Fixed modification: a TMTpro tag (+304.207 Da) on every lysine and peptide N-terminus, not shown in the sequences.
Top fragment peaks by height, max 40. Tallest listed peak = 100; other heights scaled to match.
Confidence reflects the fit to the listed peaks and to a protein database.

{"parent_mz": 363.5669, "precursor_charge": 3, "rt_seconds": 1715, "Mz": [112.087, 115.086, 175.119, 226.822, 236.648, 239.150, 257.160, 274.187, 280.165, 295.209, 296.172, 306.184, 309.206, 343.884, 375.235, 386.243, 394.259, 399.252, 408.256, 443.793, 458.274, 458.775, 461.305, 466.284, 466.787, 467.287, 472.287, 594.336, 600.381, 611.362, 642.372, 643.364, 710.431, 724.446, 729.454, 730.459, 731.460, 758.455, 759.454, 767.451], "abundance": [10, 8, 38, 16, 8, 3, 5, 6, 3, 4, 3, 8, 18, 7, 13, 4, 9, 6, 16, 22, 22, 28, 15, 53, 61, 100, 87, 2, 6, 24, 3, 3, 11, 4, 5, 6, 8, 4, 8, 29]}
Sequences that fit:
1. GVRPTVR 98%
Precursor error: +0.2 ppm
Explained intensity: 40%
Bond coverage: 5 of 6
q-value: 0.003
Measured neutral mass: 1087.679 Da
Fragment assignments: y1 = 175.12 | y2 = 274.19 | y3 = 375.24 | y4 = 472.29 | y4++ = 236.65 | b2 = 461.31 | b3++ = 309.21 | b5++ = 408.26 | y2-NH3 = 257.16 | y5-NH3 = 611.36 | y5-NH3++ = 306.18 | y6-NH3 = 710.43 | b3-NH3 = 600.38 | b5-H2O++ = 399.25 | imm. R-NH3 = 112.09

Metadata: The digest was prepared with trypsin. Instrument used: Orbitrap Fusion Lumos.